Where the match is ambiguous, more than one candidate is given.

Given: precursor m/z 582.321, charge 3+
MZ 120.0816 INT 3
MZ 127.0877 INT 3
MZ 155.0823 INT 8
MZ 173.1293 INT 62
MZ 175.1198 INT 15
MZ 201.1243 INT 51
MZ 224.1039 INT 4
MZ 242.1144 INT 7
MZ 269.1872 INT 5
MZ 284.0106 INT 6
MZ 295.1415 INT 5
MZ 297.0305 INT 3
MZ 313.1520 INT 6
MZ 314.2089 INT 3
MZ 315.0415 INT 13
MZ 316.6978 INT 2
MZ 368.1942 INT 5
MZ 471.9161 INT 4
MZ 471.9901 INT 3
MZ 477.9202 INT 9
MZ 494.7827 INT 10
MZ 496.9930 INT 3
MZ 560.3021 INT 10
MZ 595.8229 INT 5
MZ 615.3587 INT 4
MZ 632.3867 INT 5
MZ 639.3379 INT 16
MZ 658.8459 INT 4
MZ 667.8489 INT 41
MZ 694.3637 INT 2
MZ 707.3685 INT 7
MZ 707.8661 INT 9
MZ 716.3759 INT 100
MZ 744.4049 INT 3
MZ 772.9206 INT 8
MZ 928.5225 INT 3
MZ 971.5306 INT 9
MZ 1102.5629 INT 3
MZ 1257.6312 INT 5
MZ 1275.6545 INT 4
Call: SLLPGSAMGGLETSLRR
Reliability: firm, 99%
PTMs: none; Formula: C73H129N23O24S; Theoretical neutral mass: 1743.9302 Da; Cleavages seen: 9 of 16; From protein: Transforming growth factor beta activator LRRC32 (LRRC32, Q14392); Organism: Homo sapiens; Precursor neutral mass: 1743.941 Da; Stretches of unproven order: S1-L2, G9-E12, T13-R16
Marked peaks:
internal PG-CO: 127.0877
internal PG: 155.0823
a2: 173.1293
y1: 175.1198
b2: 201.1243
internal PGS-H2O: 224.1039
internal PGS: 242.1144
internal PGSA: 313.1520
b3: 314.2089
y5^2+: 316.6978
y14^3+: 477.9202
y9^2+: 494.7827
y10^2+: 560.3021
y11^2+: 595.8229
y5-NH3: 615.3587
y5: 632.3867
y12^2+: 639.3379
y13-H2O^2+: 658.8459
y13^2+: 667.8489
y14-H2O^2+: 707.3685
y14-NH3^2+: 707.8661
y14^2+: 716.3759
y6-NH3: 744.4049
y15^2+: 772.9206
y9-NH3: 971.5306
y10-NH3: 1102.5629

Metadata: The biological source of the sample is Homo sapiens. How were the ions fragmented? By HCD.